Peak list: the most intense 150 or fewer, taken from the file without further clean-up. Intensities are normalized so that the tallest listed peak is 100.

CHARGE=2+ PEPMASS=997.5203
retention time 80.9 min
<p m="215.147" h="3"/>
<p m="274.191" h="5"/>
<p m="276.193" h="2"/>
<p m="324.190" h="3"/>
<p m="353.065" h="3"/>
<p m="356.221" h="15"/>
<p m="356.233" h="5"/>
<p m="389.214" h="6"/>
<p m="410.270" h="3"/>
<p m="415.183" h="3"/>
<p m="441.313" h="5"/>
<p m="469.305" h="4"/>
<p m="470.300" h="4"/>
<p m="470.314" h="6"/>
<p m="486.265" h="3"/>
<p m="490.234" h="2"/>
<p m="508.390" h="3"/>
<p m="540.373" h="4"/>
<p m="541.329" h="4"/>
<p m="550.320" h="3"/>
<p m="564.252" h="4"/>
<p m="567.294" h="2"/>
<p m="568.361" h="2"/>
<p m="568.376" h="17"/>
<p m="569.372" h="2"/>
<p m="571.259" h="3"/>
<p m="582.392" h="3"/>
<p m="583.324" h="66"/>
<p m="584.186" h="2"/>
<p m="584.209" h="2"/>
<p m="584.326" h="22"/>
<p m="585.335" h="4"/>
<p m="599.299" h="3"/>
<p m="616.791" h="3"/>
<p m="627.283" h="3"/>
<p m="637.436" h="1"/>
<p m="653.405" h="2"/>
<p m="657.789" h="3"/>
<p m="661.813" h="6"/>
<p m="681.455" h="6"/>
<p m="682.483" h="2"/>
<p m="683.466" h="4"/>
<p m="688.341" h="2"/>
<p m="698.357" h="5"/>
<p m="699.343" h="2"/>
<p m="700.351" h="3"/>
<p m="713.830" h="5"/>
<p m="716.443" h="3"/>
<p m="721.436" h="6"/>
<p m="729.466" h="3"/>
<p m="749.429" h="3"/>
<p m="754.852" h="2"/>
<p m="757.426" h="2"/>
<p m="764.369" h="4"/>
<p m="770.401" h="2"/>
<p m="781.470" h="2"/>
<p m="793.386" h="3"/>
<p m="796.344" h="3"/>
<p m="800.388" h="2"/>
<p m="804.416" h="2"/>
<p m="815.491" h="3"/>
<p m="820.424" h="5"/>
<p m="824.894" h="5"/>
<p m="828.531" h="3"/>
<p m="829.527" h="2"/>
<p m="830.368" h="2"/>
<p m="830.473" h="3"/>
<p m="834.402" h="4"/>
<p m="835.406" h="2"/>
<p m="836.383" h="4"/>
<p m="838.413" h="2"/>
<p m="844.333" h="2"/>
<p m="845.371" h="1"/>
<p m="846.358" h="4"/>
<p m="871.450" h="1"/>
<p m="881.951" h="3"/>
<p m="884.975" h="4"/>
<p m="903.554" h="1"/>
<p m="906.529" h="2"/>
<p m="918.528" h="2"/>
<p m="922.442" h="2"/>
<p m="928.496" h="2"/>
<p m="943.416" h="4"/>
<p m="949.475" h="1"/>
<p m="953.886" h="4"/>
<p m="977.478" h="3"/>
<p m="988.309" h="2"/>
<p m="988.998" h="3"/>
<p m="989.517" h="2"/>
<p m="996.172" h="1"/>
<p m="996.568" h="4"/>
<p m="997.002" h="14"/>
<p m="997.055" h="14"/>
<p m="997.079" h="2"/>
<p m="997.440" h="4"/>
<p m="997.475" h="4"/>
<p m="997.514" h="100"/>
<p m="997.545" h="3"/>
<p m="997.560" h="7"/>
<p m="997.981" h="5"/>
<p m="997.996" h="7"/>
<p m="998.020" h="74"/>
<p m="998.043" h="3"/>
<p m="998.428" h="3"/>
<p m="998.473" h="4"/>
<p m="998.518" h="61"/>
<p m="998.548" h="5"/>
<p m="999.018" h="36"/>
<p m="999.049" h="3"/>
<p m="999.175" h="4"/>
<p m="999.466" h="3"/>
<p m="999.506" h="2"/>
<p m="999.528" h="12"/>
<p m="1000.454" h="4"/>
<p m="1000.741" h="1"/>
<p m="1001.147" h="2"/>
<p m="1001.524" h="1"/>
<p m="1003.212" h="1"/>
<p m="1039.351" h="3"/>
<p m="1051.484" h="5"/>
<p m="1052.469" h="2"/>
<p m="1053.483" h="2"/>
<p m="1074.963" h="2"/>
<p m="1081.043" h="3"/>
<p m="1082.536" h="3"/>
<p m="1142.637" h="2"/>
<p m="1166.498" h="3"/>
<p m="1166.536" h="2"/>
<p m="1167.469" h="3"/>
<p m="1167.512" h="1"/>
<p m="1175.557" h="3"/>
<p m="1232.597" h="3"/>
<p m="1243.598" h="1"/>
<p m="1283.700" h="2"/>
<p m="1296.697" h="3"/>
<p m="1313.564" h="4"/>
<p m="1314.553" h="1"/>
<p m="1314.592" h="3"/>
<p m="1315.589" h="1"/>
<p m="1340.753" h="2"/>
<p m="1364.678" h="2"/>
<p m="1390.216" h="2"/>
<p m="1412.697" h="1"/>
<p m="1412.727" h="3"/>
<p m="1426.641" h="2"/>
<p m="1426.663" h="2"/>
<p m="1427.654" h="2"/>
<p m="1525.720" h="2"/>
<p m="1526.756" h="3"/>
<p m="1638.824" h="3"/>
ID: ELILVLFDESHDPPDVR (almost certain)
Modifications: none
Matched intensity: 35%
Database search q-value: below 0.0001
Precursor neutral mass: 1993.026 Da
Identified fragments: 274.191 -> y2 | 356.221 -> b3 | 389.214 -> y3 | 469.305 -> b4 | 486.265 -> y4 | 568.376 -> b5 | 583.324 -> y5 | 584.326 -> y5 13C | 585.335 -> y5 13C2 | 681.455 -> b6 | 698.357 -> y6 | 713.830 -> y12++ | 754.852 -> y13-NH3++ | 828.531 -> b7 | 829.527 -> b7 13C | 922.442 -> y8 | 988.998 -> prec-NH3++ | 997.514 -> prec++ | 1051.484 -> y9 | 1166.498 -> y10 | 1296.697 -> b11 | 1313.564 -> y11 | 1426.663 -> y12 | 1525.720 -> y13 | 1638.824 -> y14

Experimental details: The biological source of the sample is Adineta vaga. Experimental condition: material: whole animal soluble protein extract. Digestion was done with trypsin. Measured on timsTOF Pro.